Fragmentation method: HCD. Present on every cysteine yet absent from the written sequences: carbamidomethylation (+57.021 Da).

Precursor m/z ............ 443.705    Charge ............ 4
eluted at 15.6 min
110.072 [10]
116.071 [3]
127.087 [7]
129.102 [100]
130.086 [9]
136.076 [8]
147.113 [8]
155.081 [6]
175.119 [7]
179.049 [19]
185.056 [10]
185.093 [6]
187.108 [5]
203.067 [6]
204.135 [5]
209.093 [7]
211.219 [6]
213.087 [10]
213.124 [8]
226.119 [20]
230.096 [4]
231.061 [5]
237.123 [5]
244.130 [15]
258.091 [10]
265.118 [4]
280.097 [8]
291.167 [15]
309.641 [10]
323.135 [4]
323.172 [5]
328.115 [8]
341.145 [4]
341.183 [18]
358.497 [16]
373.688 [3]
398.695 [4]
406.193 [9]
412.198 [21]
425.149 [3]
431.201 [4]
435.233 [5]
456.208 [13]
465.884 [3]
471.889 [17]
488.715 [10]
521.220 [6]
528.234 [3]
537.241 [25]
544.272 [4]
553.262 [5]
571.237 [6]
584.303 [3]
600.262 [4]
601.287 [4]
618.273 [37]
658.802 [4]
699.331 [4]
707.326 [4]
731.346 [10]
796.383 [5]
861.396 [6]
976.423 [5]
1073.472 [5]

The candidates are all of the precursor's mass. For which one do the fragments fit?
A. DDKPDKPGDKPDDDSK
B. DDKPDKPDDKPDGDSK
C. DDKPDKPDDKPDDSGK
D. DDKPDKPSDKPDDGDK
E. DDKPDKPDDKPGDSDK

DDKPDKPDDKPDDSGK, choice C. In terms of matched b and y ions, the counts are 16 for A, 23 for B, 25 for C, 16 for D and 22 for E.

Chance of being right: 0.99
What each peak is:
- y1-H2O, 129.102
- y6, 618.273
- y10^2+, 537.241
- internal-DKP, 341.183
- y13^3+, 471.889
- y10^3+, 358.497
- y3, 291.167
- internal-DK, 244.130
- b4, 456.208
- y6^2+, 309.641
- internal-PD, 213.087
- y9^2+, 488.715
- y1-NH3, 130.086
- y4, 406.193
- y1, 147.113
- internal-PDD, 328.115
- b5, 571.237
- y8, 861.396
- a2, 203.067
- y5, 521.220
- internal-PD-CO, 185.093
- b7, 796.383
- b2, 231.061
- y2-NH3, 187.108
- y9, 976.423
- y2, 204.135
- y10, 1073.472
- internal-PDKPD, 553.262
- y12^2+, 658.802
- y11^2+, 601.287
- y8^2+, 431.201
- y13^2+, 707.326
- y6-H2O, 600.262
- b3-H2O, 341.145
- b6, 699.331
- b7^2+, 398.695
- y7^2+, 373.688
- y10-H2O^2+, 528.234